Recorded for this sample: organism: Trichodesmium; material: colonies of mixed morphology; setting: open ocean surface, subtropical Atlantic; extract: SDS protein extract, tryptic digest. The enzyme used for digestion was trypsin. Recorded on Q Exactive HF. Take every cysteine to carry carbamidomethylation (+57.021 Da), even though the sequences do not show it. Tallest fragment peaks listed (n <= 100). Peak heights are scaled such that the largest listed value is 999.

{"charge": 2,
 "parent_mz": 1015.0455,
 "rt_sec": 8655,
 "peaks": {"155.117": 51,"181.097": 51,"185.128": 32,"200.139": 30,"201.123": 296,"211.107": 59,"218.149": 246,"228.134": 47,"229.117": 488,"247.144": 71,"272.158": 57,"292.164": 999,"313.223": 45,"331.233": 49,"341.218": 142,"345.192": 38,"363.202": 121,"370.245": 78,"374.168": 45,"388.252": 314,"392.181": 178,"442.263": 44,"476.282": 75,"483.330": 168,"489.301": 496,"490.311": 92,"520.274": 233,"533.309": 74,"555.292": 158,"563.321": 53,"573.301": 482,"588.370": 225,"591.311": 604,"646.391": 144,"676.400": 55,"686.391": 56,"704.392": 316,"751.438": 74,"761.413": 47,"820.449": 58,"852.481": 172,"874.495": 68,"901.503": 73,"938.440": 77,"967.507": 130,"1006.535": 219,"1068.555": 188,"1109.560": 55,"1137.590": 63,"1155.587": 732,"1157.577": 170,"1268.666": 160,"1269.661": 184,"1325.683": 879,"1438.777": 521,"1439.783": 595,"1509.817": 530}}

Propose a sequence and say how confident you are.
EVYKALGISTDTYVTGLAK (99%)

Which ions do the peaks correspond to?
185.128 int. AL
200.139 y2-H2O
201.123 a2
211.107 b2-H2O
218.149 y2
229.117 b2
272.158 int. TGL
292.164 int. YK
313.223 y3-H2O
331.233 y3
363.202 int. YKA
370.245 y4-H2O
374.168 b3-H2O
388.252 y4
392.181 b3
476.282 int. YKAL
489.301 y5
520.274 b4
563.321 a5
573.301 b5-H2O
588.370 y6
591.311 b5
676.400 a6
686.391 b6-H2O
704.392 b6
751.438 y7
761.413 b7
852.481 y8
874.495 b8
967.507 y9
1006.535 p-NH3++
1068.555 y10
1155.587 y11
1268.666 y12
1269.661 y12 M+1
1325.683 y13
1438.777 y14
1439.783 y14 M+1
1509.817 y15

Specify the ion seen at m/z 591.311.
m/z 591.311 = b5; the first 5 residues (EVYKA), charge 1+.

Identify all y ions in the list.
y2, y3, y4, y5, y6, y7, y8, y9, y10, y11, y12, y13, y14 and y15.

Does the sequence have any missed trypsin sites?
1 in total, after K4.